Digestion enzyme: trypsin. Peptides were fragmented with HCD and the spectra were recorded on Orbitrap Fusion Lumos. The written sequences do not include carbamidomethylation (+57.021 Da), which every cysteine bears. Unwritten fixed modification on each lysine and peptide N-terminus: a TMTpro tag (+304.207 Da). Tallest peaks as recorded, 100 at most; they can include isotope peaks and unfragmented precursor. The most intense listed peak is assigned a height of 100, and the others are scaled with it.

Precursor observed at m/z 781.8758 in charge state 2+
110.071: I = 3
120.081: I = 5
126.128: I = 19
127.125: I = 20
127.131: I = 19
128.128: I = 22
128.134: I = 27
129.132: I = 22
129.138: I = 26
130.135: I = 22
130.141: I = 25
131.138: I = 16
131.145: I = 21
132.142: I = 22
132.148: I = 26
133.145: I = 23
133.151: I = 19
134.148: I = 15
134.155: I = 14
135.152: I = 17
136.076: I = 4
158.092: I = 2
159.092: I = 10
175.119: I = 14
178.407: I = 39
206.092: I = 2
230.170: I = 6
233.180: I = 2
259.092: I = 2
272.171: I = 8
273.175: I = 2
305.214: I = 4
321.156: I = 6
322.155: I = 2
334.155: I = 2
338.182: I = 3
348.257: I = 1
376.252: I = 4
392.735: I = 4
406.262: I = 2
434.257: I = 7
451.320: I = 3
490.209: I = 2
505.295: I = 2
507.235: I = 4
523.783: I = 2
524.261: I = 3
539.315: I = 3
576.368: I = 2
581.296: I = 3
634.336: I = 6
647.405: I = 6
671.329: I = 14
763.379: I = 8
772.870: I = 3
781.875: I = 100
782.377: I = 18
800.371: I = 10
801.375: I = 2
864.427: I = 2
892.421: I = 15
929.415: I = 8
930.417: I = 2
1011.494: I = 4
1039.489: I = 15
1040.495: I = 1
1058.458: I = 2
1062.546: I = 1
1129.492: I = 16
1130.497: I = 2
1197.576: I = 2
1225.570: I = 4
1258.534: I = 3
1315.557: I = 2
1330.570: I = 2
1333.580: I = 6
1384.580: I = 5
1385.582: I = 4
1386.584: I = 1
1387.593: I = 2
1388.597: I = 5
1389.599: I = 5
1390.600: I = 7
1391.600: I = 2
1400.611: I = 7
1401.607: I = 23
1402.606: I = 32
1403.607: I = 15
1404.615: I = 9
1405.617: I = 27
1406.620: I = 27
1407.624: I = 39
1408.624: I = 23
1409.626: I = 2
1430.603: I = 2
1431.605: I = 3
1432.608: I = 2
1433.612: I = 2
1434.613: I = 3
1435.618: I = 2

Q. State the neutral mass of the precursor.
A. 1561.737 Da; that is (m/z − 1.00728) times 2.

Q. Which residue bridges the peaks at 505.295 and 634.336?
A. The gap amounts to 129.041; the matching residue is glutamate (E) at residue mass 129.043.

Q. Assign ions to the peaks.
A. y1 175.119; y2 338.182; y3 524.261; y4 671.329; y5 800.371; y6 929.415; y7 1058.458; y8 1129.492; b1 434.257; b2 505.295; b3 634.336; b4 763.379; b5 892.421; b6 1039.489; b7 1225.570; y1-NH3 158.092; y2-NH3 321.156; y3-NH3 507.235; a1 406.262; a5 864.427; a6 1011.494; a7 1197.576; precursor-H2O^2+ 772.870; precursor^2+ 781.875; imm. F 120.081; imm. Y 136.076; imm. W 159.092; cleaved tag 305.214; reporter ion 126.128; reporter ion 127.125; reporter ion 127.131; reporter ion 128.128; reporter ion 128.134; reporter ion 129.132; reporter ion 129.138; reporter ion 130.135; reporter ion 130.141; reporter ion 131.138; reporter ion 131.145; reporter ion 132.142; reporter ion 132.148; reporter ion 133.145; reporter ion 133.151; reporter ion 134.148; reporter ion 134.155; reporter ion 135.152; precursor^2+ isotope 782.377; y5 isotope 801.375; y6 isotope 930.417; b6 isotope 1040.495; y8 isotope 1130.497

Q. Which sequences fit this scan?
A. {"EAEEEFWYR": 0.99}

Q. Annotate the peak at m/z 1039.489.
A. m/z 1039.489: b6, the first 6 residues (EAEEEF), charge 1+.